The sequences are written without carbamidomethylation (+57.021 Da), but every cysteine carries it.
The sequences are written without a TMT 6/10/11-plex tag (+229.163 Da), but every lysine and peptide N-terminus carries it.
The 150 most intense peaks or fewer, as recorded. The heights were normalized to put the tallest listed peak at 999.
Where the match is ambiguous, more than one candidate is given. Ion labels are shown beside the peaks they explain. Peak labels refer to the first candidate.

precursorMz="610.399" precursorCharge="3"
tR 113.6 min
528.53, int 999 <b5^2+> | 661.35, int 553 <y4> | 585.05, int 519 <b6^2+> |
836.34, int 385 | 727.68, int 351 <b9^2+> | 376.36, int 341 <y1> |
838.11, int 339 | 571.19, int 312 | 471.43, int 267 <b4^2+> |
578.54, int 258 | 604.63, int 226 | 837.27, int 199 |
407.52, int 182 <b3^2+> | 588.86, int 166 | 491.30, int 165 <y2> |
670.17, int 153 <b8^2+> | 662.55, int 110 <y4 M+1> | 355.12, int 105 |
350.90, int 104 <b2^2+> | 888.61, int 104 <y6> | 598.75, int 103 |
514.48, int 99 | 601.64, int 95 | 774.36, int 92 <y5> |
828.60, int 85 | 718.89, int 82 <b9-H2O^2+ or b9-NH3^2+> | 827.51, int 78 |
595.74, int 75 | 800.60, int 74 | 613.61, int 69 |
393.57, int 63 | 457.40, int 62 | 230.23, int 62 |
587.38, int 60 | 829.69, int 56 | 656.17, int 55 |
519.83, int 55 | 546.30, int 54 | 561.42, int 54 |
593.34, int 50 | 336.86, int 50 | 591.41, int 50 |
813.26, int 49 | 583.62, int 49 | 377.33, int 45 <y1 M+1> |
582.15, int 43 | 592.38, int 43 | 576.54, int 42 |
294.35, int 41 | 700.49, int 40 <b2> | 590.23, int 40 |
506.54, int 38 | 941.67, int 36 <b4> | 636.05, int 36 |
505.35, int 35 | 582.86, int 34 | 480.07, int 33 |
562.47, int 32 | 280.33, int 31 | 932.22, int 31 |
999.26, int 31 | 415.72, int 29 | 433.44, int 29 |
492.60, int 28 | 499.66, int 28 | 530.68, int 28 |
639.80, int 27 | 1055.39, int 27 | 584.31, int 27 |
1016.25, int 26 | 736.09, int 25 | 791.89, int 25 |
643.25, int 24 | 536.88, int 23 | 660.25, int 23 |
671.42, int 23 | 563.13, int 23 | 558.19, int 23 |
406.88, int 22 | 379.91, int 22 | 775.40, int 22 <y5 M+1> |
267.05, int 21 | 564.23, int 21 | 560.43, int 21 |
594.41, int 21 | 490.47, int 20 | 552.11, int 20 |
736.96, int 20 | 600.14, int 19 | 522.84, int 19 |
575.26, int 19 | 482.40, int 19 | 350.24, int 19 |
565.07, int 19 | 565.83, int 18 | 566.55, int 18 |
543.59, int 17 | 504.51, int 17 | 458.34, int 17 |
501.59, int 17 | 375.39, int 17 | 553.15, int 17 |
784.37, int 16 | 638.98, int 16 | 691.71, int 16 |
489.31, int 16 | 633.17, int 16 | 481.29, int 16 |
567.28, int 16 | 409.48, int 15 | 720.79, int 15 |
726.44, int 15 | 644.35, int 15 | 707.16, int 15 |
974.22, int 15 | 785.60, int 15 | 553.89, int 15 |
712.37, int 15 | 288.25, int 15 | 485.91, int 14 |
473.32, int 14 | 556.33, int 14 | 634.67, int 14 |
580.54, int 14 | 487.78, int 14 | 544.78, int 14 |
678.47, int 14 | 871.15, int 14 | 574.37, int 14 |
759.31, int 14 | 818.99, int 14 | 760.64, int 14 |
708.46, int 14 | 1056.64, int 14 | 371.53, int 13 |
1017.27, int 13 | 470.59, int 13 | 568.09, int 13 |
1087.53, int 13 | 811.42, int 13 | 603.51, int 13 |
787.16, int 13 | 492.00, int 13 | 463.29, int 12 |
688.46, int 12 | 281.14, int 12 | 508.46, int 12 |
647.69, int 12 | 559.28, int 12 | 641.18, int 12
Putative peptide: KLLQNIGIDK, probability 0.99
Mods: only the fixed ones
Share of listed intensity explained: 43%
Order not fixed by the main ion series: K1-L2, G7-I8

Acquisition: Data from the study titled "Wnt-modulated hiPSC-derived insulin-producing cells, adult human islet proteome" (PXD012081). Derived from Homo sapiens. Experimental condition: run type: fraction series; material: hiPSC-derived pancreatic endocrine cells and adult pancreatic islets (mixed in TMT pool); extract: basic pH reversed-phase peptide fraction. The digest was prepared with trypsin. Tandem mass spectra were obtained on Orbitrap Fusion by means of CID fragmentation. Fragment tolerance: 0.5 m/z.